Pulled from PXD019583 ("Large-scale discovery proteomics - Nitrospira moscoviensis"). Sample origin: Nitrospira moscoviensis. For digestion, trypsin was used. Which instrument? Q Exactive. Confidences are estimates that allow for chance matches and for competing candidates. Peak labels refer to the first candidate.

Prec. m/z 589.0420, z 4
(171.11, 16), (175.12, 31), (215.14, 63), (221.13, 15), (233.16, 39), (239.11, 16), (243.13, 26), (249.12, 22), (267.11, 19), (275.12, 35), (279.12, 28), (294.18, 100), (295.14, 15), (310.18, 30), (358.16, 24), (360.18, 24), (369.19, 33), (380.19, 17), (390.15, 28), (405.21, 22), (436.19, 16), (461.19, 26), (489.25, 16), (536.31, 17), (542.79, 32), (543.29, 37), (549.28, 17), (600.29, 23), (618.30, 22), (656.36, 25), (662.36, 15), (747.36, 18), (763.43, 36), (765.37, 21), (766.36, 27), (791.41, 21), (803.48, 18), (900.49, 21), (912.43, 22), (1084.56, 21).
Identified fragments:
294.18	y2
536.31	y4
763.43	y6
900.49	y7
1084.56	y9
542.79	y9^2
747.36	y18^3
243.13	b2
380.19	b3
618.30	b5
765.37	b6
912.43	b7
405.21	y3-18
600.29	b5-18
215.14	a2
221.13	TF-28 internal
239.11	HT internal
249.12	TF internal
267.11	EH internal
275.12	HH internal
295.14	FF internal
358.16	LED internal
436.19	PSHN internal
549.28	PSHNL internal
662.36	PSHNLL internal
543.29	y9^2 iso1
Putative peptide: IEHHTFFLEDPSHNLLEFK
Probability: 99%
Mods: none
Elemental formula: C110H157N27O31
Calculated mass: 2352.1539 Da
Mass error: -6.4 ppm
Backbone bonds with an ion: 11 of 18
Protein match: Putative Glyoxalase (NITMOv2_4632, A0A0K2GJ78)
Location: 103-121
Organism: Nitrospira moscoviensis